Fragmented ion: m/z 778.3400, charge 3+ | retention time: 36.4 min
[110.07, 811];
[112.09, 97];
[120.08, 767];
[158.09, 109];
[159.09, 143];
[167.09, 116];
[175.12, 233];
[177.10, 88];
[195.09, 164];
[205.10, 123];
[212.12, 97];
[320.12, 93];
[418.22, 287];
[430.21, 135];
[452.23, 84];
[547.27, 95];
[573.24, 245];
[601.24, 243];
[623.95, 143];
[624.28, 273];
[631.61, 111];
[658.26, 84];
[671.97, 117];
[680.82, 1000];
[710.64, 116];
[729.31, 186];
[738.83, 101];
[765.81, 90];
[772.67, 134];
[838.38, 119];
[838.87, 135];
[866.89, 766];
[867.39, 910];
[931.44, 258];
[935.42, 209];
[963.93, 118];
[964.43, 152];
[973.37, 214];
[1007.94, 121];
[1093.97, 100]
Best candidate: FGDSGHGAEDSRADQAANEWGR
Estimated confidence: almost certain, 99%
Modifications: none | Explained intensity: 86% | Bonds covered: 12 of 21 | From protein: Serum amyloid A protein (LOC102150143, F6ZPQ6) | Position in protein: 90-111 | Order not shown by the fragments: F1-G2, A8-D10, S11-D14, A16-N18, W20-G21
Ion assignments:
680.82 y12++
867.39 y16++ 13C
110.07 immonium H
120.08 immonium F
866.89 y16++
418.22 y3
931.44 y8
573.24 a6
601.24 b6
175.12 y1
973.37 b10
935.42 y17++
195.09 GH internal
964.43 y18++ 13C
159.09 immonium W
430.21 DSRA internal
838.87 y15++ 13C
772.67 prec-NH3+++
205.10 b2
838.38 y15++
963.93 y18++
671.97 y19+++
167.09 GH-CO internal
158.09 y1-NH3
112.09 immonium R-NH3
547.27 y4
320.12 b3
765.81 b15++
177.10 a2
658.26 b7

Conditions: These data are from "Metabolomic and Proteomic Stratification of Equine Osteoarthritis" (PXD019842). Organism of origin: Equus caballus. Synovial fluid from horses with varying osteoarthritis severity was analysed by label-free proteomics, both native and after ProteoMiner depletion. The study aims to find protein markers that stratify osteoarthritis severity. The sample: material: synovial fluid; extract: ProteoMiner depleted. Protease used: trypsin. Spectra from Q Exactive.